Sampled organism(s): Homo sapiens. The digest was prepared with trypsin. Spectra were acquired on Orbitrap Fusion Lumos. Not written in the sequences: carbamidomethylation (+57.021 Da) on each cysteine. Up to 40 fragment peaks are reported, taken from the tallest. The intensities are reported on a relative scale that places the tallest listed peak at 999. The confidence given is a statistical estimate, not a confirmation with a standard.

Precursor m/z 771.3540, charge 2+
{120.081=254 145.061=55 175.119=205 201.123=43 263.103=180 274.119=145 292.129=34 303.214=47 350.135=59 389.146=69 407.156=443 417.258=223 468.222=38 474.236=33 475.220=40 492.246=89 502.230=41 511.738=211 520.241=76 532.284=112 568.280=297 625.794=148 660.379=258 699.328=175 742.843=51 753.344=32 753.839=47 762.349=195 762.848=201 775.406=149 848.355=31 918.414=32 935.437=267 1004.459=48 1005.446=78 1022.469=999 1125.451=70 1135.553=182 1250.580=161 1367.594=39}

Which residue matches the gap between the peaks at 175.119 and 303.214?
They sit 128.095 apart, and that matches lysine (K) (residue mass 128.095).

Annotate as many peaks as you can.
175.119 y1 +R | 303.214 y2 +K | 417.258 y3 +N | 532.284 y4 +D | 660.379 y5 +K | 775.406 y6 +D | 935.437 y7 +C | 468.222 y7++ | 1022.469 y8 +S | 511.738 y8++ | 1135.553 y9 +I | 568.280 y9++ | 1250.580 y10 +D | 625.794 y10++ | 699.328 y11++ +F | 742.843 y12++ +S | 145.061 b2 +GS | 292.129 b3 +F | 407.156 b4 +D | 520.241 b5 +I | 1125.451 b10 | 1367.594 b12 +NK | 918.414 y7-NH3 | 1004.459 y8-H2O | 1005.446 y8-NH3 | 274.119 b3-H2O | 389.146 b4-H2O | 502.230 b5-H2O | 492.246 a5 | 762.349 precursor-H2O++ | 762.848 precursor-NH3++ | 201.123 int(IS) | 263.103 int(FD) | 350.135 int(SFD) | 120.081 imm. F

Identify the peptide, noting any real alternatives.
GSFDISCDKDNKR
Conf.: high, 99%
Alternatives: -

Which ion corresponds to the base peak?
What appears at m/z 1022.469 is y8, namely the last 8 residues (SCDKDNKR), charge 1+.

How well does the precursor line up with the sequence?
Expected m/z 771.3543; deviation -0.4 ppm.

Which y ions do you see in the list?
y1, y2, y3, y4, y5, y6, y7, y8, y9, y10, y11 and y12.